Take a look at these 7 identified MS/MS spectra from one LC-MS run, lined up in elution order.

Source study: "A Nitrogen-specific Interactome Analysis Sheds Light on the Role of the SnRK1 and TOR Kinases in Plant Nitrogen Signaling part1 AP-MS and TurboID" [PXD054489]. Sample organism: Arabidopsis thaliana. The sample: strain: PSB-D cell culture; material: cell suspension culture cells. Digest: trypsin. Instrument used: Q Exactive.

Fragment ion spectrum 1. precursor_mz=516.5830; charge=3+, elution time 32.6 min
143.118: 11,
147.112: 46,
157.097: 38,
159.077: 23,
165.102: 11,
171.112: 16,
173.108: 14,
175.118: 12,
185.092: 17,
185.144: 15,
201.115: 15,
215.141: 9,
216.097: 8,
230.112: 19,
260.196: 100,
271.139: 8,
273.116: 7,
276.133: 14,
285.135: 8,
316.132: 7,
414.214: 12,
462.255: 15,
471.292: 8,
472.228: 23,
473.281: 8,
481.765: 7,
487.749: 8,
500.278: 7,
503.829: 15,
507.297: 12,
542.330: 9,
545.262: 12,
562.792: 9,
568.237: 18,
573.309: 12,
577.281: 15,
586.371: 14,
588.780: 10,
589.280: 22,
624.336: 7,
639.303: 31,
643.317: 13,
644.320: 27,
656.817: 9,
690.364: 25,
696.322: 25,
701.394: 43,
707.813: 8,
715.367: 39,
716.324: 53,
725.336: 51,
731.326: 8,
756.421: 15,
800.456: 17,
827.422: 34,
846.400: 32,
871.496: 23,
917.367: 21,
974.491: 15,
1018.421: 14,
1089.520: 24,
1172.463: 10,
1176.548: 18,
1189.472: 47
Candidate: VGNTSDFHLDSDIK (almost certain)
PTMs: none
Calculated mass: 1546.7264 Da
Protein match: Polyadenylation and cleavage factor homolog 4 (PCFS4, Q0WPF2)
Fragment ions:
143.118: 11 ?,
147.112: 46 y1,
157.097: 38 b2,
159.077: 23 ?,
165.102: 11 ?,
171.112: 16 ?,
173.108: 14 ?,
175.118: 12 ?,
185.092: 17 ?,
185.144: 15 ?,
201.115: 15 ?,
215.141: 9 ?,
216.097: 8 ?,
230.112: 19 ?,
260.196: 100 y2,
271.139: 8 b3,
273.116: 7 internal-GNT,
276.133: 14 ?,
285.135: 8 ?,
316.132: 7 ?,
414.214: 12 y7^2,
462.255: 15 y4,
471.292: 8 ?,
472.228: 23 ?,
473.281: 8 ?,
481.765: 7 ?,
487.749: 8 y8^2,
500.278: 7 ?,
503.829: 15 ?,
507.297: 12 ?,
542.330: 9 ?,
545.262: 12 y9^2,
562.792: 9 ?,
568.237: 18 ?,
573.309: 12 ?,
577.281: 15 y5,
586.371: 14 ?,
588.780: 10 y10^2,
589.280: 22 ?,
624.336: 7 ?,
639.303: 31 y11^2,
643.317: 13 ?,
644.320: 27 ?,
656.817: 9 ?,
690.364: 25 y6,
696.322: 25 y12^2,
701.394: 43 ?,
707.813: 8 ?,
715.367: 39 ?,
716.324: 53 y13-NH3^2,
725.336: 51 ?,
731.326: 8 ?,
756.421: 15 ?,
800.456: 17 ?,
827.422: 34 y7,
846.400: 32 ?,
871.496: 23 ?,
917.367: 21 ?,
974.491: 15 y8,
1018.421: 14 ?,
1089.520: 24 y9,
1172.463: 10 ?,
1176.548: 18 y10,
1189.472: 47 ?

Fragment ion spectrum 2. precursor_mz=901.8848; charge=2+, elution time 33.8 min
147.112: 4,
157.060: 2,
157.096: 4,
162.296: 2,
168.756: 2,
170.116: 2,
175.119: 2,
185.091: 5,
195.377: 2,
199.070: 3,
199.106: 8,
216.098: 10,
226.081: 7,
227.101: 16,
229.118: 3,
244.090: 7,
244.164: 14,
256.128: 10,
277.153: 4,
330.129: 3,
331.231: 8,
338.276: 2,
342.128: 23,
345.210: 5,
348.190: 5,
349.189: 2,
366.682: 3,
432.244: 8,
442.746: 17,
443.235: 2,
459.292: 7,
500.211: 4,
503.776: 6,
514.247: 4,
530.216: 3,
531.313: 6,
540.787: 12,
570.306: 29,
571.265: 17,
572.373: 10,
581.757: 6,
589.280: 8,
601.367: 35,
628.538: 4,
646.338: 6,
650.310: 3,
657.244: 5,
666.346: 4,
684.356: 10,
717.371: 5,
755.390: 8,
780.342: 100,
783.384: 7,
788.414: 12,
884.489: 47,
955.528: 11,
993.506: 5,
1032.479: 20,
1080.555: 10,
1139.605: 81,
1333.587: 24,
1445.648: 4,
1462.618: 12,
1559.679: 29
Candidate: NEPEDWEDAADVSTPK (almost certain)
PTMs: none
Calculated mass: 1801.7643 Da
Fragment ions:
147.112: 4 y1,
157.060: 2 ?,
157.096: 4 ?,
162.296: 2 ?,
168.756: 2 ?,
170.116: 2 ?,
175.119: 2 ?,
185.091: 5 ?,
195.377: 2 ?,
199.070: 3 ?,
199.106: 8 ?,
216.098: 10 a2,
226.081: 7 b2-H2O,
227.101: 16 ?,
229.118: 3 ?,
244.090: 7 b2,
244.164: 14 y2,
256.128: 10 ?,
277.153: 4 ?,
330.129: 3 ?,
331.231: 8 ?,
338.276: 2 ?,
342.128: 23 internal-PED,
345.210: 5 y3,
348.190: 5 ?,
349.189: 2 ?,
366.682: 3 ?,
432.244: 8 y4,
442.746: 17 ?,
443.235: 2 ?,
459.292: 7 ?,
500.211: 4 ?,
503.776: 6 ?,
514.247: 4 ?,
530.216: 3 ?,
531.313: 6 y5,
540.787: 12 ?,
570.306: 29 ?,
571.265: 17 ?,
572.373: 10 ?,
581.757: 6 ?,
589.280: 8 ?,
601.367: 35 ?,
628.538: 4 ?,
646.338: 6 y6,
650.310: 3 ?,
657.244: 5 internal-PEDWE,
666.346: 4 ?,
684.356: 10 ?,
717.371: 5 y7,
755.390: 8 ?,
780.342: 100 y14^2,
783.384: 7 ?,
788.414: 12 y8,
884.489: 47 ?,
955.528: 11 ?,
993.506: 5 ?,
1032.479: 20 y10,
1080.555: 10 ?,
1139.605: 81 ?,
1333.587: 24 y12,
1445.648: 4 ?,
1462.618: 12 y13,
1559.679: 29 y14

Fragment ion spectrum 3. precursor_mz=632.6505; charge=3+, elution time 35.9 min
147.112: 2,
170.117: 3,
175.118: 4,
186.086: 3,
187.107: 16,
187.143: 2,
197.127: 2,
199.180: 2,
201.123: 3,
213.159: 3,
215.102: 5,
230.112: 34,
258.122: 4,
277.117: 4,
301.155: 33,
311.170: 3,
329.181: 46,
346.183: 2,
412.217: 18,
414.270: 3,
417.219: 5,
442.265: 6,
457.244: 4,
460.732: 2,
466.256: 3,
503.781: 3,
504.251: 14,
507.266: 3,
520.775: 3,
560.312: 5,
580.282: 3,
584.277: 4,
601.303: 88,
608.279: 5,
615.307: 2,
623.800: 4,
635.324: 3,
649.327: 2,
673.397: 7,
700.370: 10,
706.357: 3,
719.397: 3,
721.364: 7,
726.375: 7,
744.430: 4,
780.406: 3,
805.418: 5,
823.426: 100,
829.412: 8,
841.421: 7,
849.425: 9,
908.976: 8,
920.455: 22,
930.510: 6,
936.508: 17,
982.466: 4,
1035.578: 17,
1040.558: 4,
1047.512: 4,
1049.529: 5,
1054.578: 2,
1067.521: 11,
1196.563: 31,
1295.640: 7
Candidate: DVANAHIQAFEVPSANGR (almost certain)
PTMs: none
Calculated mass: 1894.9286 Da
Protein match: At5g19440 (At5g19440, Q29Q34)
Fragment ions:
147.112: 2 ?,
170.117: 3 ?,
175.118: 4 y1,
186.086: 3 internal-AN,
187.107: 16 a2,
187.143: 2 ?,
197.127: 2 internal-VP,
199.180: 2 ?,
201.123: 3 ?,
213.159: 3 ?,
215.102: 5 b2,
230.112: 34 ?,
258.122: 4 ?,
277.117: 4 internal-FE,
301.155: 33 y6^2,
311.170: 3 ?,
329.181: 46 ?,
346.183: 2 y3,
412.217: 18 ?,
414.270: 3 ?,
417.219: 5 y4,
442.265: 6 ?,
457.244: 4 ?,
460.732: 2 b9^2,
466.256: 3 ?,
503.781: 3 ?,
504.251: 14 y5,
507.266: 3 ?,
520.775: 3 ?,
560.312: 5 ?,
580.282: 3 a6,
584.277: 4 y6-NH3,
601.303: 88 y6,
608.279: 5 b6,
615.307: 2 ?,
623.800: 4 ?,
635.324: 3 ?,
649.327: 2 ?,
673.397: 7 ?,
700.370: 10 y7,
706.357: 3 ?,
719.397: 3 ?,
721.364: 7 b7,
726.375: 7 ?,
744.430: 4 ?,
780.406: 3 ?,
805.418: 5 ?,
823.426: 100 ?,
829.412: 8 y8,
841.421: 7 y16^2,
849.425: 9 b8,
908.976: 8 ?,
920.455: 22 b9,
930.510: 6 ?,
936.508: 17 ?,
982.466: 4 ?,
1035.578: 17 ?,
1040.558: 4 ?,
1047.512: 4 y10,
1049.529: 5 ?,
1054.578: 2 ?,
1067.521: 11 b10,
1196.563: 31 b11,
1295.640: 7 b12
Probable co-eluting peptide: TQVIPPLPEDR [z=2] - 230.112 [b2], 329.181 [b3], 442.265 [b4], 726.375 [y6], 823.426 [y7], 936.508 [y8], 1035.578 [y9]

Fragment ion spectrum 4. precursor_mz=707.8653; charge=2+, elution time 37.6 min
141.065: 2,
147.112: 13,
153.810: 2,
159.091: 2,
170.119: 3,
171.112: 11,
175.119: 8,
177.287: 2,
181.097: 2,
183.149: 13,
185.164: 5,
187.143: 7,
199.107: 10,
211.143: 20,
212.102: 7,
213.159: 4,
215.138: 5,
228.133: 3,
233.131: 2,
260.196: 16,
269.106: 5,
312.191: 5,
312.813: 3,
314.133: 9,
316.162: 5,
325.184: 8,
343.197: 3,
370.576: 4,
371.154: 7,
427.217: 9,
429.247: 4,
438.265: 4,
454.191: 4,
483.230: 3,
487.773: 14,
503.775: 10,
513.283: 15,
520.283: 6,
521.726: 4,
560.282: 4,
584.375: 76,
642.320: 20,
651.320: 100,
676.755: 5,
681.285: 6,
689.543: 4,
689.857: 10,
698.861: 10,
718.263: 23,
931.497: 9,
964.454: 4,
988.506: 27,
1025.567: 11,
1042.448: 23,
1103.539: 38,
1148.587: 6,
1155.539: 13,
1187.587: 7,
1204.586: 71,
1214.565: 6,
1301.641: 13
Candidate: LPTDGTMDPNILK (almost certain)
PTMs: none
Calculated mass: 1413.7174 Da
Fragment ions:
141.065: 2 ?,
147.112: 13 y1,
153.810: 2 ?,
159.091: 2 ?,
170.119: 3 ?,
171.112: 11 internal-PT-CO,
175.119: 8 ?,
177.287: 2 ?,
181.097: 2 internal-PT-H2O,
183.149: 13 a2,
185.164: 5 ?,
187.143: 7 ?,
199.107: 10 internal-PT,
211.143: 20 b2,
212.102: 7 internal-PN,
213.159: 4 ?,
215.138: 5 ?,
228.133: 3 internal-NI,
233.131: 2 ?,
260.196: 16 y2,
269.106: 5 ?,
312.191: 5 b3,
312.813: 3 ?,
314.133: 9 internal-PTD,
316.162: 5 ?,
325.184: 8 internal-PNI,
343.197: 3 ?,
370.576: 4 ?,
371.154: 7 internal-PTDG,
427.217: 9 b4,
429.247: 4 ?,
438.265: 4 ?,
454.191: 4 ?,
483.230: 3 ?,
487.773: 14 ?,
503.775: 10 ?,
513.283: 15 ?,
520.283: 6 ?,
521.726: 4 ?,
560.282: 4 ?,
584.375: 76 y5,
642.320: 20 y12-H2O^2,
651.320: 100 y12^2,
676.755: 5 ?,
681.285: 6 ?,
689.543: 4 ?,
689.857: 10 ?,
698.861: 10 p-H2O^2,
718.263: 23 ?,
931.497: 9 y8,
964.454: 4 ?,
988.506: 27 y9,
1025.567: 11 ?,
1042.448: 23 b10,
1103.539: 38 y10,
1148.587: 6 ?,
1155.539: 13 b11,
1187.587: 7 ?,
1204.586: 71 y11,
1214.565: 6 ?,
1301.641: 13 y12

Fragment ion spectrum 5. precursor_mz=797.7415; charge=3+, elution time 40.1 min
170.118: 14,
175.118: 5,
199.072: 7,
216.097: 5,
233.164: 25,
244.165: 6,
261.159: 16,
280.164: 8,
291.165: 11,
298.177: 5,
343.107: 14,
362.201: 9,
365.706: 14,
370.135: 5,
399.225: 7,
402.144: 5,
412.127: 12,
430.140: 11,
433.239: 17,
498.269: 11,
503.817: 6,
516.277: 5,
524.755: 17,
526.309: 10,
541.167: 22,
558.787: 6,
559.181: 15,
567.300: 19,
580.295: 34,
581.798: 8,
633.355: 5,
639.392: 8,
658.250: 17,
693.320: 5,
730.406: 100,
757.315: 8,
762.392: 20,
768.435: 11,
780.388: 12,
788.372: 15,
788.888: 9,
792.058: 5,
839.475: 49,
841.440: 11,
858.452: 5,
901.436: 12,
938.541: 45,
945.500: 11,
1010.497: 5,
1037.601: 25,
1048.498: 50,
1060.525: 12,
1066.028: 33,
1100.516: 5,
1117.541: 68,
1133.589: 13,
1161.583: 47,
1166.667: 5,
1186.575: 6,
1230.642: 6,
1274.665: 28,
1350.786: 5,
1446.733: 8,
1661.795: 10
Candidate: FLLSDRDSNLLGDSQPTVAASGK (almost certain)
PTMs: none
Calculated mass: 2390.2078 Da
Fragment ions:
170.118: 14 ?,
175.118: 5 ?,
199.072: 7 ?,
216.097: 5 internal-SQ,
233.164: 25 a2,
244.165: 6 ?,
261.159: 16 b2,
280.164: 8 internal-PTV-H2O,
291.165: 11 y3,
298.177: 5 internal-PTV,
343.107: 14 ?,
362.201: 9 y4,
365.706: 14 y8^2,
370.135: 5 ?,
399.225: 7 internal-LLGD,
402.144: 5 ?,
412.127: 12 ?,
430.140: 11 ?,
433.239: 17 y5,
498.269: 11 ?,
503.817: 6 ?,
516.277: 5 ?,
524.755: 17 b9^2,
526.309: 10 ?,
541.167: 22 ?,
558.787: 6 ?,
559.181: 15 ?,
567.300: 19 ?,
580.295: 34 ?,
581.798: 8 ?,
633.355: 5 y7,
639.392: 8 ?,
658.250: 17 ?,
693.320: 5 ?,
730.406: 100 y8,
757.315: 8 ?,
762.392: 20 ?,
768.435: 11 ?,
780.388: 12 ?,
788.372: 15 ?,
788.888: 9 ?,
792.058: 5 p-NH3^3,
839.475: 49 ?,
841.440: 11 y9-NH3,
858.452: 5 ?,
901.436: 12 ?,
938.541: 45 ?,
945.500: 11 y10,
1010.497: 5 ?,
1037.601: 25 ?,
1048.498: 50 b9,
1060.525: 12 y11,
1066.028: 33 y21^2,
1100.516: 5 y12-NH3,
1117.541: 68 y12,
1133.589: 13 a10,
1161.583: 47 b10,
1166.667: 5 ?,
1186.575: 6 ?,
1230.642: 6 y13,
1274.665: 28 b11,
1350.786: 5 ?,
1446.733: 8 b13,
1661.795: 10 b15

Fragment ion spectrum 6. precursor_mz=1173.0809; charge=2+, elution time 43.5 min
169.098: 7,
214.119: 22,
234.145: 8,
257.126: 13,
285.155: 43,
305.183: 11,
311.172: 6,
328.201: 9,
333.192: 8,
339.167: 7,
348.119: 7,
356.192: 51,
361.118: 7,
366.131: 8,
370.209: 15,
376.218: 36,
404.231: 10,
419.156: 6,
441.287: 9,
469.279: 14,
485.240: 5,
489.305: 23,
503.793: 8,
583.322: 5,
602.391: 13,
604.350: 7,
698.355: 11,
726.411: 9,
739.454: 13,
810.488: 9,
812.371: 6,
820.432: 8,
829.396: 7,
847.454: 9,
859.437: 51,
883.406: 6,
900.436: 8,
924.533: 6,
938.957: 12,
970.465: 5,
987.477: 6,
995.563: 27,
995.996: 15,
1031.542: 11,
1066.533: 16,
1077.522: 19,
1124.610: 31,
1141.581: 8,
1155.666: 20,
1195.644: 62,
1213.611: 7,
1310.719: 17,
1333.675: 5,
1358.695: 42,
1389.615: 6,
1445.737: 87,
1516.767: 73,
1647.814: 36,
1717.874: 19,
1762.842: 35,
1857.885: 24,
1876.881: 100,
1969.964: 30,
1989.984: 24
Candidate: VNAAINDMASYAEANAHLIAASK (almost certain)
PTMs: none
Calculated mass: 2344.1481 Da
Fragment ions:
169.098: 7 ?,
214.119: 22 b2,
234.145: 8 y2,
257.126: 13 internal-NAA,
285.155: 43 b3,
305.183: 11 y3,
311.172: 6 ?,
328.201: 9 a4,
333.192: 8 ?,
339.167: 7 b4-NH3,
348.119: 7 ?,
356.192: 51 b4,
361.118: 7 internal-NDM,
366.131: 8 ?,
370.209: 15 internal-NAAI,
376.218: 36 y4,
404.231: 10 ?,
419.156: 6 ?,
441.287: 9 a5,
469.279: 14 b5,
485.240: 5 ?,
489.305: 23 y5,
503.793: 8 ?,
583.322: 5 b6,
602.391: 13 y6,
604.350: 7 ?,
698.355: 11 b7,
726.411: 9 ?,
739.454: 13 y7,
810.488: 9 y8,
812.371: 6 b8-NH3,
820.432: 8 ?,
829.396: 7 b8,
847.454: 9 ?,
859.437: 51 ?,
883.406: 6 b9-NH3,
900.436: 8 b9,
924.533: 6 y9,
938.957: 12 y18^2,
970.465: 5 ?,
987.477: 6 ?,
995.563: 27 y10,
995.996: 15 ?,
1031.542: 11 ?,
1066.533: 16 y21^2,
1077.522: 19 ?,
1124.610: 31 y11,
1141.581: 8 ?,
1155.666: 20 ?,
1195.644: 62 y12,
1213.611: 7 ?,
1310.719: 17 ?,
1333.675: 5 ?,
1358.695: 42 y13,
1389.615: 6 ?,
1445.737: 87 y14,
1516.767: 73 y15,
1647.814: 36 y16,
1717.874: 19 ?,
1762.842: 35 y17,
1857.885: 24 ?,
1876.881: 100 y18,
1969.964: 30 b19,
1989.984: 24 y19

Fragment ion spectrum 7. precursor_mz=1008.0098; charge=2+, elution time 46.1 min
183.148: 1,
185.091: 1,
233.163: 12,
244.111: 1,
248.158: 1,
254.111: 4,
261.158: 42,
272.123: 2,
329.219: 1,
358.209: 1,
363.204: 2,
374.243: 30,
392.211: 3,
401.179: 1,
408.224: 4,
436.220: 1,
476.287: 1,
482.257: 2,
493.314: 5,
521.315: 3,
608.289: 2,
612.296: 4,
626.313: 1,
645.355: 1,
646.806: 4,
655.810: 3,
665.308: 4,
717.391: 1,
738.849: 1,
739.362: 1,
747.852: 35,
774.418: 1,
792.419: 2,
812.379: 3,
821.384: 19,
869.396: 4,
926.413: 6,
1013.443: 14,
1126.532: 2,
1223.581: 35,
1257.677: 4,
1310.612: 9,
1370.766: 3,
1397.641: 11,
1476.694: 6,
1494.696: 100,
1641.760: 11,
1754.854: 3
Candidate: LFLFPSSPISGGFGSEGSTK (almost certain)
PTMs: none
Calculated mass: 2014.0048 Da
Fragment ions:
183.148: 1 ?,
185.091: 1 internal-PS,
233.163: 12 a2,
244.111: 1 ?,
248.158: 1 y2,
254.111: 4 internal-PSS-H2O,
261.158: 42 b2,
272.123: 2 internal-PSS,
329.219: 1 ?,
358.209: 1 internal-LFP,
363.204: 2 ?,
374.243: 30 b3,
392.211: 3 y4,
401.179: 1 ?,
408.224: 4 internal-FLF,
436.220: 1 ?,
476.287: 1 ?,
482.257: 2 internal-PSSPI,
493.314: 5 a4,
521.315: 3 b4,
608.289: 2 y6,
612.296: 4 y13^2,
626.313: 1 ?,
645.355: 1 ?,
646.806: 4 y14-H2O^2,
655.810: 3 y14^2,
665.308: 4 y7,
717.391: 1 ?,
738.849: 1 y16-H2O^2,
739.362: 1 ?,
747.852: 35 y16^2,
774.418: 1 b7-H2O,
792.419: 2 b7,
812.379: 3 y8,
821.384: 19 y17^2,
869.396: 4 y9,
926.413: 6 y10,
1013.443: 14 y11,
1126.532: 2 y12,
1223.581: 35 y13,
1257.677: 4 ?,
1310.612: 9 y14,
1370.766: 3 ?,
1397.641: 11 y15,
1476.694: 6 y16-H2O,
1494.696: 100 y16,
1641.760: 11 y17,
1754.854: 3 y18